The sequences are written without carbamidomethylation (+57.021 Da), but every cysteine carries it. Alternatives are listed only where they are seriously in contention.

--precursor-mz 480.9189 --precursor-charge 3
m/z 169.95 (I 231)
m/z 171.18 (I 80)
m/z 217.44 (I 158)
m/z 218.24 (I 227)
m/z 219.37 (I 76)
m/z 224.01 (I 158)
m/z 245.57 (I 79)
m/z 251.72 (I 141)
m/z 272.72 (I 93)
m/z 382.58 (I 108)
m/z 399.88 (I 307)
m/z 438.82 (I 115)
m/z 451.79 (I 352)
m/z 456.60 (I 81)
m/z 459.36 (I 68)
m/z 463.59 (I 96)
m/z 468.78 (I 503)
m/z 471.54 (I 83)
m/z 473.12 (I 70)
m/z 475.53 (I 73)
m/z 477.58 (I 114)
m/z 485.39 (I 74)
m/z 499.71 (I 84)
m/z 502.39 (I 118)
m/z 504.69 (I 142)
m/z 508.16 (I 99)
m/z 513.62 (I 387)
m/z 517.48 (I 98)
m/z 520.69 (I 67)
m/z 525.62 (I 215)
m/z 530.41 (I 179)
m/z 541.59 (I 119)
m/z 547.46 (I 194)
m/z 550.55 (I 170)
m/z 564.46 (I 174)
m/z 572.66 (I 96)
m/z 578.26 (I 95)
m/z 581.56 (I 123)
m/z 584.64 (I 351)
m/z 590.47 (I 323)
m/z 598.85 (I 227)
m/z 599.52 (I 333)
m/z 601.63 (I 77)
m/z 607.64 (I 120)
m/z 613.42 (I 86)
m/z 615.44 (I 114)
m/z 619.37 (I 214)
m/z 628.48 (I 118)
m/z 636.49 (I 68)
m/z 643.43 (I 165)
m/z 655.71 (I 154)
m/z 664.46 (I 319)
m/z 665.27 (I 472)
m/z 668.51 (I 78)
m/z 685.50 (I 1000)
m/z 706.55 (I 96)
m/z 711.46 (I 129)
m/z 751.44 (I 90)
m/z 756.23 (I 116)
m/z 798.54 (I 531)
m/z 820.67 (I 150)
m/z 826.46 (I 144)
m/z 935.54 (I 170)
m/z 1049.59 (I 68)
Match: IMFNHIGDGALPR
Assignment confidence: almost certain
Modifications: none; Elemental formula: C64H101N19O17S; Calculated mass: 1439.7344 Da; Intensity explained: 33%; Cleavages seen: 8 of 12; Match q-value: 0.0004; From protein: Dedicator of cytokinesis protein 4 (DOCK4, A0A6J0V697); Residues: 1803-1815; Taxon: Pogona vitticeps; Measured neutral mass: 1439.735 Da; Order not fixed by the main ion series: G9-R13
Marked peaks:
m/z 169.95 (I 231) <?>
m/z 171.18 (I 80) <?>
m/z 217.44 (I 158) <?>
m/z 218.24 (I 227) <?>
m/z 219.37 (I 76) <?>
m/z 224.01 (I 158) <?>
m/z 245.57 (I 79) <?>
m/z 251.72 (I 141) <?>
m/z 272.72 (I 93) <?>
m/z 382.58 (I 108) <?>
m/z 399.88 (I 307) <y8^2>
m/z 438.82 (I 115) <?>
m/z 451.79 (I 352) <?>
m/z 456.60 (I 81) <?>
m/z 459.36 (I 68) <y9-H2O^2>
m/z 463.59 (I 96) <?>
m/z 468.78 (I 503) <?>
m/z 471.54 (I 83) <?>
m/z 473.12 (I 70) <?>
m/z 475.53 (I 73) <?>
m/z 477.58 (I 114) <?>
m/z 485.39 (I 74) <?>
m/z 499.71 (I 84) <?>
m/z 502.39 (I 118) <?>
m/z 504.69 (I 142) <?>
m/z 508.16 (I 99) <?>
m/z 513.62 (I 387) <y5>
m/z 517.48 (I 98) <?>
m/z 520.69 (I 67) <?>
m/z 525.62 (I 215) <y10^2>
m/z 530.41 (I 179) <?>
m/z 541.59 (I 119) <?>
m/z 547.46 (I 194) <?>
m/z 550.55 (I 170) <?>
m/z 564.46 (I 174) <?>
m/z 572.66 (I 96) <?>
m/z 578.26 (I 95) <?>
m/z 581.56 (I 123) <?>
m/z 584.64 (I 351) <?>
m/z 590.47 (I 323) <?>
m/z 598.85 (I 227) <y11^2>
m/z 599.52 (I 333) <?>
m/z 601.63 (I 77) <?>
m/z 607.64 (I 120) <?>
m/z 613.42 (I 86) <?>
m/z 615.44 (I 114) <a5>
m/z 619.37 (I 214) <?>
m/z 628.48 (I 118) <y6>
m/z 636.49 (I 68) <?>
m/z 643.43 (I 165) <b5>
m/z 655.71 (I 154) <?>
m/z 664.46 (I 319) <y12^2>
m/z 665.27 (I 472) <?>
m/z 668.51 (I 78) <y7-NH3>
m/z 685.50 (I 1000) <y7>
m/z 706.55 (I 96) <?>
m/z 711.46 (I 129) <?>
m/z 751.44 (I 90) <?>
m/z 756.23 (I 116) <?>
m/z 798.54 (I 531) <y8>
m/z 820.67 (I 150) <?>
m/z 826.46 (I 144) <?>
m/z 935.54 (I 170) <y9>
m/z 1049.59 (I 68) <y10>

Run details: Sample origin: Pogona vitticeps. The protease used was trypsin. Instrument: Orbitrap Fusion Lumos. The fragment scans are low resolution (about ±0.5 m/z).